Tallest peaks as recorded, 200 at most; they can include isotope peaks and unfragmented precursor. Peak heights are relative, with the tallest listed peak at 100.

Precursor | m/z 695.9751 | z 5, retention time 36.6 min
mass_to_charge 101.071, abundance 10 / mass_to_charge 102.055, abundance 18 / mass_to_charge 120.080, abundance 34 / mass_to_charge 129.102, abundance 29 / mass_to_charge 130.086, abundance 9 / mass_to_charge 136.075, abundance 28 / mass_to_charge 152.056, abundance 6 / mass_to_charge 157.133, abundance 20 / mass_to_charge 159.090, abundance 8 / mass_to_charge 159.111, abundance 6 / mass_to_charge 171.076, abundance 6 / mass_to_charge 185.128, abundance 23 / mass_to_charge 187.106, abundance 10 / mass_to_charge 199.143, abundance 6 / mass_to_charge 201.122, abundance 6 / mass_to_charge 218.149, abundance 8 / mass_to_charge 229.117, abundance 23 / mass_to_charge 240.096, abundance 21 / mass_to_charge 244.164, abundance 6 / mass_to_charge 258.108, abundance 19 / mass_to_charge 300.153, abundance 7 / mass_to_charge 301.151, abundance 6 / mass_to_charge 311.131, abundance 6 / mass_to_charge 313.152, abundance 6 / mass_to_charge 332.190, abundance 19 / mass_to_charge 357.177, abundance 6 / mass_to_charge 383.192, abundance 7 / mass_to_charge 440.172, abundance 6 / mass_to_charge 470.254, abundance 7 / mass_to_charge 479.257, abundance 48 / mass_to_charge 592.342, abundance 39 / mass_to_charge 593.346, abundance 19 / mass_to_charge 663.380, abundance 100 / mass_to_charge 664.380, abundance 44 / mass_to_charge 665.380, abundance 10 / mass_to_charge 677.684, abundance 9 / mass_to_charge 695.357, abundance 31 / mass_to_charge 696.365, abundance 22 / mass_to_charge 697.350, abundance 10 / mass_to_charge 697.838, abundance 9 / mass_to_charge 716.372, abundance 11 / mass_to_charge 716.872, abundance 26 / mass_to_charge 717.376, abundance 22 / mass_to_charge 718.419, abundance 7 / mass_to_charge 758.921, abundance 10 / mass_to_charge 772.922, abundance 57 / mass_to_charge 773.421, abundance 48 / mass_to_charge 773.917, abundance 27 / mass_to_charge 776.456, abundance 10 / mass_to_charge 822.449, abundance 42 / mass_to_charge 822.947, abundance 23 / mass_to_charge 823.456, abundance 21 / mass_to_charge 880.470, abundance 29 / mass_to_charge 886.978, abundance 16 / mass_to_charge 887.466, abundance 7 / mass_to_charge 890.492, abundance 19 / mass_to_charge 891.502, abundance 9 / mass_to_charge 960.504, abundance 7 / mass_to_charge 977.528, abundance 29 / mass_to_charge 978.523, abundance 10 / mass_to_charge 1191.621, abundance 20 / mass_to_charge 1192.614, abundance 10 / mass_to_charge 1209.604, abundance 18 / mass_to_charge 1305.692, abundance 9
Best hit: KHQKPVPAM[Oxidation]GVQGGIVEQEAAIDVSNIAIFNAK, 0.90
Modifications: oxidation on M9
Cleavages seen: 14 of 32
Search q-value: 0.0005
Taxon: Vibrio cholerae
Observed mass: 3474.839 Da
Stretches of unproven order: K1-V6, P7-G14, Q18-I22, D23-V24, A32-K33
Annotation:
y2: 218.149
y3: 332.190
y4: 479.257
y5: 592.342
y6: 663.380
y7: 776.456
y8: 890.492
y9: 977.528
y11: 1191.621
b6: 718.419
b14++: 716.372
b15++: 772.922
b16++: 822.449
b17++: 886.978
y1-H2O: 129.102
y1-NH3: 130.086
y2-NH3: 201.122
y9-NH3: 960.504
AI-CO internal: 157.133
VS-CO internal: 159.111
AI internal: 185.128
VS internal: 187.106
VE internal: 229.117
EQ-H2O internal: 240.096
EQ internal: 258.108
AID internal: 300.153
VSN internal: 301.151
IVEQ internal: 470.254
Q immonium: 101.071
E immonium: 102.055
F immonium: 120.080
y5 isotope: 593.346
y6 isotope: 664.380
y6 2nd isotope: 665.380
b15++ isotope: 773.421
b15++ 2nd isotope: 773.917
b16++ isotope: 822.947
y8 isotope: 891.502
y9 isotope: 978.523
y11 isotope: 1192.614

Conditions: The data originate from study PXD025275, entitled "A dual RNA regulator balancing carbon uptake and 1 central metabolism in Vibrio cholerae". The origin of the sample is Vibrio cholerae O1 biovar El Tor str. N16961. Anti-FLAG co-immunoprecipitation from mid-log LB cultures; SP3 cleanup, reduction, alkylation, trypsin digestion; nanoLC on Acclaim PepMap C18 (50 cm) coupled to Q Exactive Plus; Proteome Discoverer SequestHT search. Experimental condition: material: cell lysate immunoprecipitate; genotype: wild type with SPA-tagged vcdP over-expression plasmid; treatment: anti-FLAG pull-down; medium: LB; time: mid-log phase. The protease used was trypsin. The peptide ions were fragmented by HCD; the mass spectrometer was Q Exactive Plus.